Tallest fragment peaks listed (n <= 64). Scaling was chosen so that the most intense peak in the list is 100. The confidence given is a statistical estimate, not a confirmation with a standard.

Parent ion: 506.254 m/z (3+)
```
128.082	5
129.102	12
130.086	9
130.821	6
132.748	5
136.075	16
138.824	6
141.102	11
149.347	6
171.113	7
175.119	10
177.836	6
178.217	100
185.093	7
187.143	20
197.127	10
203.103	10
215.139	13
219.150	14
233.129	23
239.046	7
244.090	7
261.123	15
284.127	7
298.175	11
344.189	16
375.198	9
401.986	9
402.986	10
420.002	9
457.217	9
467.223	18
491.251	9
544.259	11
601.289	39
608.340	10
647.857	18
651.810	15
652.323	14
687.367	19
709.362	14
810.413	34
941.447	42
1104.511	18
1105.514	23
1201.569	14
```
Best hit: ITTPYMTK(gg)YER
Probability: 99%
PTMs: a diglycine remnant of ubiquitin on K8; Monoisotopic mass: 1515.7392 Da; Explained intensity: 42%; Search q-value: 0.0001; Protein: DNA-directed RNA polymerases I, II, and III subunit RPABC2 (POLR2F, P61218); Observed mass: 1515.740 Da; Order not fixed by the main ion series: I1-T2, Y9-E10
Annotated peaks:
941.45 → y6+
601.29 → y8++
810.41 → y5+
1105.51 → y7+ isotope
187.14 → a2+
467.22 → y3+
1104.51 → y7+
136.08 → Imm-Y
651.81 → y9++
709.36 → y4+
1201.57 → y8+
215.14 → b2+
298.18 → b3-H2O+
197.13 → b2-H2O+
175.12 → y1+

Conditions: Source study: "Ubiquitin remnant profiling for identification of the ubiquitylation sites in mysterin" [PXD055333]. Derived from Homo sapiens. Experimental condition: strain: HEK293T; material: cells; genotype: mysterin RZ finger mutant (H4509A) overexpression; extract: K-ε-GG ubiquitin remnant peptide enrichment. Peptides were produced with trypsin as the protease. Instrument = Orbitrap Fusion Lumos; fragmentation = HCD.